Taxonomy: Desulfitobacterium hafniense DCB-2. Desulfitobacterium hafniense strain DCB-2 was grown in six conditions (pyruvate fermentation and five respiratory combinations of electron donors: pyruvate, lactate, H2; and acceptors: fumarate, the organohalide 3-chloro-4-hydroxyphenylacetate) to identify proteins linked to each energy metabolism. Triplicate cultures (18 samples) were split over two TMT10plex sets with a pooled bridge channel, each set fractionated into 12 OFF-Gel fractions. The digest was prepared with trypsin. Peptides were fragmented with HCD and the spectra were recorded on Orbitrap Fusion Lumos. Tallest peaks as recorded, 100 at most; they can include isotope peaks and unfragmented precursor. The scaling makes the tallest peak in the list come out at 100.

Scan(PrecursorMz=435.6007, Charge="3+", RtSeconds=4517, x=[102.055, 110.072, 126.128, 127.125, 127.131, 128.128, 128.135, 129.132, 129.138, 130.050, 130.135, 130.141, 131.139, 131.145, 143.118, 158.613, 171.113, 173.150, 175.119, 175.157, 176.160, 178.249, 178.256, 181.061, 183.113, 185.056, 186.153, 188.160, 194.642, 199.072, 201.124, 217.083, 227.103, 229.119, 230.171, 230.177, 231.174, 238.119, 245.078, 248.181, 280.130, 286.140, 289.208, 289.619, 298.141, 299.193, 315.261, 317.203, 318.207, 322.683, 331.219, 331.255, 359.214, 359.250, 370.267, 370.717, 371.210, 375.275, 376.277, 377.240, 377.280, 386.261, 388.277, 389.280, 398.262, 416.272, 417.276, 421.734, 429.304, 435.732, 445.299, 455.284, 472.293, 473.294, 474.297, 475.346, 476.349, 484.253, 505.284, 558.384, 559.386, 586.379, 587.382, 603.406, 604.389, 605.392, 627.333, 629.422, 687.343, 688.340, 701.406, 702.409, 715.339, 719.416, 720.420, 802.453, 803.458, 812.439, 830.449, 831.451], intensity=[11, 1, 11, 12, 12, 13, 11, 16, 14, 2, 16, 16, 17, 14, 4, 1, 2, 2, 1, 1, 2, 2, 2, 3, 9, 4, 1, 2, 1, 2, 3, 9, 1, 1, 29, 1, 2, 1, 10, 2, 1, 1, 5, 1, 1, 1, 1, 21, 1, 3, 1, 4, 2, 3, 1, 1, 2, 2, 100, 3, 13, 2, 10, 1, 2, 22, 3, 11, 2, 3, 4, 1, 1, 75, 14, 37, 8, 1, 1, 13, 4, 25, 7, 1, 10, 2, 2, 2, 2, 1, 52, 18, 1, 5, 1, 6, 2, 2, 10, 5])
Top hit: [TMT6plex]-SVGLDEVK[TMT6plex]
ID confidence: 0.99
Calculated monoisotopic mass: 1303.7753 Da; Precursor mass error: +3.8 ppm; Matched intensity: 88%; Source protein: Aspartate-semialdehyde dehydrogenase (asd, B8FQZ0); Protein positions: 250-257; Residues whose order the peaks leave open: none
Peak labels:
  102.055 imm E
  126.128 reporter ion
  127.125 reporter ion
  127.131 reporter ion
  128.128 reporter ion
  128.135 reporter ion
  129.132 reporter ion
  129.138 reporter ion
  130.135 reporter ion
  130.141 reporter ion
  131.139 reporter ion
  131.145 reporter ion
  143.118 internal GL-CO
  171.113 internal GL
  201.124 internal LD-CO
  217.083 internal DE-CO
  229.119 internal LD
  230.171 tag ion
  231.174 tag ion iso1
  245.078 internal DE
  286.140 internal GLD
  289.208 a1
  317.203 b1
  318.207 b1 iso1
  359.250 y1-NH3
  376.277 y1
  377.280 y1 iso1
  388.277 a2
  389.280 a2 iso1
  398.262 b2-H2O
  416.272 b2
  417.276 b2 iso1
  445.299 a3
  455.284 b3-H2O
  473.294 b3
  474.297 b3 iso1
  475.346 y2
  476.349 y2 iso1
  558.384 a4
  559.386 a4 iso1
  586.379 b4
  587.382 b4 iso1
  604.389 y3
  605.392 y3 iso1
  701.406 b5
  702.409 b5 iso1
  719.416 y4
  720.420 y4 iso1
  802.453 a6
  803.458 a6 iso1
  812.439 b6-H2O
  830.449 b6
  831.451 b6 iso1